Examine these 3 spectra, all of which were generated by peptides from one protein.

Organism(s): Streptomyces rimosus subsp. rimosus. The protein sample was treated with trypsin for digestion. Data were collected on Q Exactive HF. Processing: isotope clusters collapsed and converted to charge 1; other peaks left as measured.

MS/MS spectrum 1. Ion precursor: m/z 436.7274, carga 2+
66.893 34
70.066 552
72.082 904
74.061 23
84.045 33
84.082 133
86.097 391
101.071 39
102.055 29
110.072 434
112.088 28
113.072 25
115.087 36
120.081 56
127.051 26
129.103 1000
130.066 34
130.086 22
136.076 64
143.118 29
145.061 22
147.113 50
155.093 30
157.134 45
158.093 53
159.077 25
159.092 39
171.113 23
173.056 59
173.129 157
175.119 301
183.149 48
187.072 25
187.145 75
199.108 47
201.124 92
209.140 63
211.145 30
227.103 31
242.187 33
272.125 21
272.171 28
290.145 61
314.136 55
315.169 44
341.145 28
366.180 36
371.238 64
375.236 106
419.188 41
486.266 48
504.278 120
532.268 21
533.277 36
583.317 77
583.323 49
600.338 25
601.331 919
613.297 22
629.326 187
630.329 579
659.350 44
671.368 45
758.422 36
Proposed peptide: GDVPESLR, probability 98%
Assigned peaks: 70.066 imm P, 72.082 imm V, 84.045 imm E-H2O, 86.097 imm L/I, 102.055 imm E, 112.088 imm R-NH3, 145.061 a(2), 158.093 y(1)-NH3, 173.056 b(2), 173.129 internal SL-CO, 175.119 y(1), 199.108 internal PE-CO, 201.124 internal SL, 227.103 internal PE, 272.125 b(3), 314.136 internal PES, 375.236 y(3), 486.266 y(4)-H2O, 504.278 y(4), 583.317 y(5)-H2O, 601.331 y(5)

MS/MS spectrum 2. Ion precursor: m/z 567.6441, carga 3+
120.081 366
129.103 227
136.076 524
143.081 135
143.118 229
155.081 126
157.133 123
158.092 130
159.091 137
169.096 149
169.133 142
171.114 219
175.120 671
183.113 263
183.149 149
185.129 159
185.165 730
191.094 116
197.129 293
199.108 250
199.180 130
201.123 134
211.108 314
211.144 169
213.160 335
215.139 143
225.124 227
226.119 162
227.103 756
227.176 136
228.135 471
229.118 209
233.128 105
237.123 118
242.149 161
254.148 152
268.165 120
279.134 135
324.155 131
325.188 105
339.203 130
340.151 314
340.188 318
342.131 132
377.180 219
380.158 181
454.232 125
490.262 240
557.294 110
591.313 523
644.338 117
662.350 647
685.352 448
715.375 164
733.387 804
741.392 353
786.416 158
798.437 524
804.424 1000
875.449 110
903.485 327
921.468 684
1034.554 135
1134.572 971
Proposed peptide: VQIADSALVAAATLSDR, probability 99%
Assigned peaks: 158.092 y(1)-NH3, 175.120 y(1), 211.108 b(2)-NH3, 228.135 b(2), 237.123 y(4)-NH3²⁺, 242.149 internal VAA, 377.180 y(3), 490.262 y(4), 591.313 y(5), 644.338 y(6)-H2O, 662.350 y(6), 685.352 b(7), 715.375 y(7)-H2O, 733.387 y(7), 786.416 y(8)-H2O, 798.437 b(8), 804.424 y(8), 903.485 y(9)

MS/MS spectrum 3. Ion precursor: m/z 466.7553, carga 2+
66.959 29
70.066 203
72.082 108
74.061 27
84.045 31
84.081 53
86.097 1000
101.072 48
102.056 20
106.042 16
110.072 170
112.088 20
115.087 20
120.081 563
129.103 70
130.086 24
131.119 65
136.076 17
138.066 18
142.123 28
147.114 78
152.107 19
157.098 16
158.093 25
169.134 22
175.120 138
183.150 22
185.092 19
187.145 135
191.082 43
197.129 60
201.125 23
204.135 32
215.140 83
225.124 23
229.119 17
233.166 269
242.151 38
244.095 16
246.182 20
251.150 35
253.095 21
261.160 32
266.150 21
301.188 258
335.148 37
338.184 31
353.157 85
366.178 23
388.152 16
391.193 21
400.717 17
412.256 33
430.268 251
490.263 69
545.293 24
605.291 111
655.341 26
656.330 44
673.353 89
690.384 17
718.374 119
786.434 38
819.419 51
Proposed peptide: LTLDVTDR, probability 99%
Assigned peaks: 72.082 imm V, 74.061 imm T, 86.097 imm L/I, 112.088 imm R-NH3, 158.093 y(1)-NH3, 175.120 y(1), 187.145 a(2), 197.129 b(2)-H2O, 215.140 b(2), 391.193 y(3), 490.263 y(4), 605.291 y(5), 718.374 y(6), 819.419 y(7)

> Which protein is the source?
Chaperone protein ClpB (clpB, A0ABY3Z426).

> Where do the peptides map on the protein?
GDVPESLR (227-234), VQIADSALVAAATLSDR (365-381), LTLDVTDR (798-805).

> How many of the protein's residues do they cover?
covered=33; length=879 residues; coverage=4%